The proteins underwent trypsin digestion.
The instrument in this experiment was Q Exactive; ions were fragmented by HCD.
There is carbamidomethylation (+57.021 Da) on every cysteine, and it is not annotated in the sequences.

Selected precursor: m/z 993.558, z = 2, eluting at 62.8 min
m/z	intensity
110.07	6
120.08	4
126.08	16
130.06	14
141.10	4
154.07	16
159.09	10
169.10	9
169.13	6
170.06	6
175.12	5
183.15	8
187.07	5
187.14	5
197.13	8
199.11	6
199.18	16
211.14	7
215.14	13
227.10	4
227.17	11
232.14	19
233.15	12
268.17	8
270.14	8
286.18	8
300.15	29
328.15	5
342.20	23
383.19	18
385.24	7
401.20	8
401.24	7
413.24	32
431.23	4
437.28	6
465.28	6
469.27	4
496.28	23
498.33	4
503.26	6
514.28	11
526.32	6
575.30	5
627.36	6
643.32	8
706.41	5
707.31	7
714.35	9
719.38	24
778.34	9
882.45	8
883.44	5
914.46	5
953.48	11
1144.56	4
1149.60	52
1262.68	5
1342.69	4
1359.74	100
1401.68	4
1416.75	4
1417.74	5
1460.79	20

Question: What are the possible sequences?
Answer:
1. LIDALTPLPVAYPVFSNR (confidence 0.99)

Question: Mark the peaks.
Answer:
| m/z | ion |
|---|---|
| 120.08 | immonium F |
| 169.13 | PV-CO internal |
| 175.12 | y1+ |
| 183.15 | PL-CO internal |
| 187.07 | DA internal |
| 187.14 | LT-CO internal |
| 197.13 | PV internal |
| 199.11 | TP internal |
| 199.18 | a2+ |
| 211.14 | PL internal |
| 215.14 | LT internal |
| 227.17 | b2+ |
| 268.17 | PVA internal |
| 286.18 | ALT internal |
| 300.15 | IDA internal |
| 342.20 | b3+ |
| 385.24 | a4+ |
| 401.20 | DALT internal |
| 413.24 | b4+ |
| 431.23 | PVAY internal |
| 498.33 | a5+ |
| 526.32 | b5+ |
| 575.30 | y10++ |
| 706.41 | b7-H2O+ |
| 719.38 | y6+ |
| 882.45 | y7+ |
| 953.48 | y8+ |
| 1149.60 | y10+ |
| 1262.68 | y11+ |
| 1359.74 | y12+ |
| 1460.79 | y13+ |

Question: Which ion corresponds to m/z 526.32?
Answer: The ion at m/z 526.32 is b5+, corresponding to the first 5 residues (LIDAL), charge 1+.

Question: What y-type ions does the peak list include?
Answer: y1, y6, y7, y8, y10, y11, y12 and y13.

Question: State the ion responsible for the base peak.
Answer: That peak, m/z 1359.74, is y12+: the last 12 residues (PLPVAYPVFSNR), charge 1+.

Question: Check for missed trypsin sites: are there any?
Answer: No.